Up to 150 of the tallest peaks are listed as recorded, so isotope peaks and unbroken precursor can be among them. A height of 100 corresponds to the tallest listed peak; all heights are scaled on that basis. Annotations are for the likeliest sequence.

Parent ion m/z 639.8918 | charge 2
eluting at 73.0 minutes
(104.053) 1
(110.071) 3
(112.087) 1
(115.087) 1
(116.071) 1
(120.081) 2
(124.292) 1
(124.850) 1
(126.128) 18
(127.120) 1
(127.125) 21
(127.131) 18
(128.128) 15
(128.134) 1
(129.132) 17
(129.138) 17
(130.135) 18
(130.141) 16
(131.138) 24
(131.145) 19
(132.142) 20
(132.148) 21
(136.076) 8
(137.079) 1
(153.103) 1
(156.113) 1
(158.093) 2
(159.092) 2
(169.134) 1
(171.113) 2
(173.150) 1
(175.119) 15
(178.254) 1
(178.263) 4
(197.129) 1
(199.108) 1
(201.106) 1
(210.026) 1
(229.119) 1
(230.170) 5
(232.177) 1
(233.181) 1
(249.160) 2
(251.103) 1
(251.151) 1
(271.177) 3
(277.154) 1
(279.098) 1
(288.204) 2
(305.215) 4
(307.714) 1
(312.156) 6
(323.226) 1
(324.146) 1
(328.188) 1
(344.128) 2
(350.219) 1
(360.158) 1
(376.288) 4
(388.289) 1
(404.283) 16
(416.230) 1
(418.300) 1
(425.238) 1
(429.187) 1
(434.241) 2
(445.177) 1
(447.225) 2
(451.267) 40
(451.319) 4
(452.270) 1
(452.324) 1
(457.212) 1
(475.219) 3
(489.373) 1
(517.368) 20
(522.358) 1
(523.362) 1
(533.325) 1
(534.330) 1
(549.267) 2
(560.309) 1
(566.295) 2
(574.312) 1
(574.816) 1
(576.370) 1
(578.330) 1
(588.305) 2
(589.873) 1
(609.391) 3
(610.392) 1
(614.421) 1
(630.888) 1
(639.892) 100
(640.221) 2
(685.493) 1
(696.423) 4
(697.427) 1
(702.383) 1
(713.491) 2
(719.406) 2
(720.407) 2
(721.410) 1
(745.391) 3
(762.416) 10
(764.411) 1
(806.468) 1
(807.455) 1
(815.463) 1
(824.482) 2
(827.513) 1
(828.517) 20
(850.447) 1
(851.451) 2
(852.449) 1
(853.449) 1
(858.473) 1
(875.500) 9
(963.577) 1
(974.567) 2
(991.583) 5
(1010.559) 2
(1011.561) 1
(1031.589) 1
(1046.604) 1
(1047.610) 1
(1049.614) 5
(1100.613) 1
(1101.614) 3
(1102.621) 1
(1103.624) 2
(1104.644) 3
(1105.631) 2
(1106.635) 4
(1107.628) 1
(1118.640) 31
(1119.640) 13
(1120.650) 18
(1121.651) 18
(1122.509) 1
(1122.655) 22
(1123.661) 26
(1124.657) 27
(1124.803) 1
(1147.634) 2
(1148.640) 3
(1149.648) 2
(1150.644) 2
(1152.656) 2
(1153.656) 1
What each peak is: 112.087 = immonium R-NH3; 126.128 = reporter; 127.120 = reporter; 127.125 = reporter; 127.131 = reporter; 128.128 = reporter; 128.134 = reporter; 129.132 = reporter; 129.138 = reporter; 130.135 = reporter; 130.141 = reporter; 131.138 = reporter; 131.145 = reporter; 132.142 = reporter; 132.148 = reporter; 136.076 = immonium Y; 137.079 = immonium Y isotope; 158.093 = y1-NH3; 175.119 = y1; 271.177 = y2-NH3; 288.204 = y2; 305.215 = whole tag; 312.156 = internal-PVD; 376.288 = a1; 404.283 = b1; 425.238 = internal-LPVD; 434.241 = y3-NH3; 451.267 = y3; 452.270 = y3 isotope; 475.219 = internal-PVDY; 489.373 = a2; 517.368 = b2; 549.267 = y4-NH3; 566.295 = y4; 588.305 = internal-PVDYL; 614.421 = b3; 630.888 = parent-H2O++; 639.892 = parent++; 685.493 = a4; 713.491 = b4; 745.391 = y6-NH3; 762.416 = y6; 828.517 = b5; 858.473 = y7-NH3; 875.500 = y7; 991.583 = b6
Peptide call: (+304.21)-VLPVDYLR
Match probability: 0.99
Modifications: a TMTpro tag on the N-terminus
Precursor error: +1.7 ppm
Matched intensity: 64%
Bonds covered: 7 of 7
Organism: Mus musculus

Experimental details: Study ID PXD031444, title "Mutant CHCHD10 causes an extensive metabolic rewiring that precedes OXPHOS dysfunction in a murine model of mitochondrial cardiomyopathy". This sample is of Mus musculus origin. Experimental condition: material: heart. The proteins had been digested by trypsin. The instrument in this experiment was Orbitrap Fusion Lumos; ions were fragmented by HCD.